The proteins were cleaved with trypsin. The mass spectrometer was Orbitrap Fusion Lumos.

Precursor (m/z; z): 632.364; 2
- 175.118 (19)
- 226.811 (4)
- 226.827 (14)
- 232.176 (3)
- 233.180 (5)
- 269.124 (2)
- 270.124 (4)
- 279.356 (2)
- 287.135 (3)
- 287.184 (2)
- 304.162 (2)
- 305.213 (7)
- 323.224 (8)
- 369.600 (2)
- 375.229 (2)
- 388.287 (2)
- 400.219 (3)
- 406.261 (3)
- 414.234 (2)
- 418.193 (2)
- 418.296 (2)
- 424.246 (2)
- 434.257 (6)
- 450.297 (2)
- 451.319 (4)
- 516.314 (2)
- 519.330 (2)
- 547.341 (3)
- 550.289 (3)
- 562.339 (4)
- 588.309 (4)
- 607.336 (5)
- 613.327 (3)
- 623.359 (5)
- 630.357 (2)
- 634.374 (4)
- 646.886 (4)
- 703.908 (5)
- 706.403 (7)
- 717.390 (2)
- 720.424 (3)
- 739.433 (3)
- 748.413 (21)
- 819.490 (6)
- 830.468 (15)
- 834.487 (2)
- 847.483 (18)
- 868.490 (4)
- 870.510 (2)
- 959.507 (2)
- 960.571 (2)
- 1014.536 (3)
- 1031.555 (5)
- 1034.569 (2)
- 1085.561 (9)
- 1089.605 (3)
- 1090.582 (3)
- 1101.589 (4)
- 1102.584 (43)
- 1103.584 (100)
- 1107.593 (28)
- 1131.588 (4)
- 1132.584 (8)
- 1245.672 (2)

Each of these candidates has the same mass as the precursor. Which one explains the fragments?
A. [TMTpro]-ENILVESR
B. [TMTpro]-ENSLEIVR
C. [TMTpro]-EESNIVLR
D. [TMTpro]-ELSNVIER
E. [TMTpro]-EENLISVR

It is D, [TMTpro]-ELSNVIER.

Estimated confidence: near certain, 99%
Fragment ions:
748.413,b4
175.118,y1
847.483,b5
830.468,y7
305.213,whole tag
434.257,b1
819.490,a5
623.359,p-18^2
634.374,b3
406.261,a1
287.135,y2-17
1089.605,b7
547.341,b2
400.219,y3-17
613.327,y5-17
720.424,a4
630.357,y5
960.571,b6
717.390,y6
516.314,y4
414.234,int(LSNV)
304.162,y2